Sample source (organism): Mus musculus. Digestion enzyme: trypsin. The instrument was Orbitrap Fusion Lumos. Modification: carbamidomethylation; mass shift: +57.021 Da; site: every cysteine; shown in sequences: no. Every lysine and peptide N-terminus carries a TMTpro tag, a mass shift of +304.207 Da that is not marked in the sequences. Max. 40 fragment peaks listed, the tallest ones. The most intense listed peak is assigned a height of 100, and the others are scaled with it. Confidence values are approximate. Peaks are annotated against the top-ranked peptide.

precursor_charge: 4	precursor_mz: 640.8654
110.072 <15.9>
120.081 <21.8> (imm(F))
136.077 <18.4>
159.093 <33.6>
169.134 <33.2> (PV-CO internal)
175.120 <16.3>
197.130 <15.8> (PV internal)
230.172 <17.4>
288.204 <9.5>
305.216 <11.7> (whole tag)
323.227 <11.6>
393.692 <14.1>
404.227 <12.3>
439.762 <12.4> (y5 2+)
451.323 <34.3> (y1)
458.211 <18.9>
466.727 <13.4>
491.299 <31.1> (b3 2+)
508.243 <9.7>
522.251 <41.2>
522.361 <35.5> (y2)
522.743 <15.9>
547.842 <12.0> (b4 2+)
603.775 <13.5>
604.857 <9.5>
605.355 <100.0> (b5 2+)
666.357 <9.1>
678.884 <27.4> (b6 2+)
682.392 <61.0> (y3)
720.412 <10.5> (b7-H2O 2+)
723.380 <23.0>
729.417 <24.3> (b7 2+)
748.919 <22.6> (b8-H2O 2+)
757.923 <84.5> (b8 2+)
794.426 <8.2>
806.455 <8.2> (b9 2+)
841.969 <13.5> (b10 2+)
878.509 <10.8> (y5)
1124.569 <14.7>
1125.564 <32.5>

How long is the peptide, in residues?
The peptide has 15 residues.

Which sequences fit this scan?
KEDIDFTGPAPVCAK (0.99)

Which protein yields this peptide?
Probable leucine--tRNA ligase, mitochondrial (Lars2, Q8VDC0), residues 613 to 627.

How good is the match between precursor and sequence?
By calculation the m/z is 640.8620, which means an error of +5.3 ppm.